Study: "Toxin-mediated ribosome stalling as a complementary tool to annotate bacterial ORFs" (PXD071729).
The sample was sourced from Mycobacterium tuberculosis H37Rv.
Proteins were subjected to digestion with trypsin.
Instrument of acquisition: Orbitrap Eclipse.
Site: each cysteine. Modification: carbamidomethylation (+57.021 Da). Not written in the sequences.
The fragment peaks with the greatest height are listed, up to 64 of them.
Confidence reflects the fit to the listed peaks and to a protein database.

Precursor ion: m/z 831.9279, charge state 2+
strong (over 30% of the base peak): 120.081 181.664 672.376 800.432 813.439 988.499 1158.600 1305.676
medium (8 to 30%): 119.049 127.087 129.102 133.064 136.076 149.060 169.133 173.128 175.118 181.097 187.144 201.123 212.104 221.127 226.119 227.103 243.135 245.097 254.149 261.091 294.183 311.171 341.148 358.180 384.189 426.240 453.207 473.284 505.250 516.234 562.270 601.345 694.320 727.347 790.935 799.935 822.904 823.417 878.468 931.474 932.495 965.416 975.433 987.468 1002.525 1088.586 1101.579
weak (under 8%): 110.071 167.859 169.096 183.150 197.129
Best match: M[Oxidation]PLFGLGCVAGAAGVAR
Reliability: 0.99
Modifications: oxidation on M1 | Molecular formula: C72H119N21O20S2 | Theoretical neutral mass: 1661.8382 Da | Cleavages seen: 10 of 16 | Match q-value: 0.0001 | Protein: Methyl-branched alkylpyrone synthesis polyketide synthase-like Pks11 (pks11, P9WPF3) | Species: Mycobacterium tuberculosis | Precursor neutral mass: 1661.841 Da | Stretches of unproven order: M1-P2, C8-V9, G11-A12, A13-A16
Peak identities:
120.081: Imm-F
175.118: y1
181.097: b2-CH4SO
245.097: b2
294.183: b3-CH4SO
358.180: b3
473.284: y5
505.250: b4
562.270: b5
601.345: y7
672.376: y8
823.417: p-NH3^2
931.474: y10
988.499: y11
1101.579: y12
1158.600: y13
1305.676: y14